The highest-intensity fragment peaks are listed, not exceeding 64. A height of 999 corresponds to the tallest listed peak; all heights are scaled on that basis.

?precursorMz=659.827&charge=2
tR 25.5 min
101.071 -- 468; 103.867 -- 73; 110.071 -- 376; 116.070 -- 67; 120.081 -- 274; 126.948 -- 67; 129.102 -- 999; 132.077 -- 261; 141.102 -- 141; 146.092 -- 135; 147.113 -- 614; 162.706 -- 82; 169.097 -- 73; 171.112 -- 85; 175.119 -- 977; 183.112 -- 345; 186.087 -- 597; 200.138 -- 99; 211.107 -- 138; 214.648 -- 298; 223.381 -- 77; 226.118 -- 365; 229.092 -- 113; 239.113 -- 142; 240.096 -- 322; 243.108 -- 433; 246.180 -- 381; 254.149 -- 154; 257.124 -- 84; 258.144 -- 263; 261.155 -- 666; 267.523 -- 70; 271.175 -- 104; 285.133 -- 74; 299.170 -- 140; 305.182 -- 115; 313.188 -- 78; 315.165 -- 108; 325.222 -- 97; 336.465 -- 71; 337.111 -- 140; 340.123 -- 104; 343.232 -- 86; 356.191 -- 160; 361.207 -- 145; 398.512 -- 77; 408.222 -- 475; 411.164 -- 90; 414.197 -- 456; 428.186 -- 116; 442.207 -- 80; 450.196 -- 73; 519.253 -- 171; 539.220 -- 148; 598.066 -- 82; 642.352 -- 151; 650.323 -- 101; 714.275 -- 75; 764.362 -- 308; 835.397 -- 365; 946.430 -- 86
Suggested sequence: LNQQANNQFNK (firm)
Mods: none; Formula: C55H87N19O19; Monoisotopic mass: 1317.6426 Da; Share of listed intensity explained: 37%; Source protein: Suppressor protein STM1 (STM1, P39015); Residues: 155-165; Protein's organism: Saccharomyces cerevisiae; Precursor neutral mass: 1317.639 Da; Peptide ends: one end was not made by the enzyme
Peak assignments: imm(Q) = 101.07, imm(F) = 120.08, y1-18 = 129.10, y1 = 147.11, a2 = 200.14, b2-17 = 211.11, y2 = 261.16, b3 = 356.19, y3 = 408.22, internal QANN = 428.19, y4-17 = 519.25, y5 = 650.32, y6 = 764.36, y7 = 835.40, y8-17 = 946.43

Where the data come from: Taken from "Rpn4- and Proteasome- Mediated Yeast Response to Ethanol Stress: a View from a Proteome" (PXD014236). In terms of species, the sample is from Saccharomyces cerevisiae. Sample conditions: medium: YPD. The proteins underwent trypsin digestion. Acquisition instrument: Q Exactive HF.